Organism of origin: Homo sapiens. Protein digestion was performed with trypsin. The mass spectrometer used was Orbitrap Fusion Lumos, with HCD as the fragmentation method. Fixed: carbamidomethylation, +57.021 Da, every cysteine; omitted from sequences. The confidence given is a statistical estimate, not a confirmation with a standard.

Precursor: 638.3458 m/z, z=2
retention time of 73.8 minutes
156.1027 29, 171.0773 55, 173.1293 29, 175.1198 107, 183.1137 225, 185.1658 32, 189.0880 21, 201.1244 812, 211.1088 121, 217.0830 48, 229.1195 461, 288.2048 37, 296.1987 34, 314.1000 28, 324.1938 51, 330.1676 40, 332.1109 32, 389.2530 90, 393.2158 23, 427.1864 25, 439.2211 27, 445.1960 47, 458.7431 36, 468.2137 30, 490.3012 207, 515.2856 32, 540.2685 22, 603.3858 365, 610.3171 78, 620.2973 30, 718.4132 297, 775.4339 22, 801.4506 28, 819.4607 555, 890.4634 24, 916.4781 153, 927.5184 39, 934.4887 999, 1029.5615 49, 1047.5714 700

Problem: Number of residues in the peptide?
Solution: 11 amino acid residues.

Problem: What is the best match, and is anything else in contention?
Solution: EVIDTN(+0.98)LTTLR, near certain

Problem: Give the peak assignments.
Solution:
  175.1198 y(1)
  189.0880 int(DT-CO)
  201.1244 a(2)
  211.1088 b(2)-H2O
  217.0830 int(DT)
  229.1195 b(2)
  288.2048 y(2)
  314.1000 int(DTN(+0.98)-H2O)
  324.1938 b(3)-H2O
  330.1676 int(IDT)
  332.1109 int(DTN(+0.98))
  389.2530 y(3)
  439.2211 b(4)-H2O
  445.1960 int(IDTN(+0.98))
  458.7431 y(8)-H2O²⁺
  490.3012 y(4)
  515.2856 y(9)-H2O²⁺
  540.2685 b(5)-H2O
  603.3858 y(5)
  718.4132 y(6)
  801.4506 y(7)-H2O
  819.4607 y(7)
  916.4781 y(8)-H2O
  934.4887 y(8)
  1029.5615 y(9)-H2O
  1047.5714 y(9)

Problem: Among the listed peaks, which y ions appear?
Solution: y1, y2, y3, y4, y5, y6, y7, y8 and y9.

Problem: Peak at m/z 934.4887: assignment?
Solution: m/z 934.4887 corresponds to y(8), i.e. the last 8 residues (DTNLTTLR), charge 1+.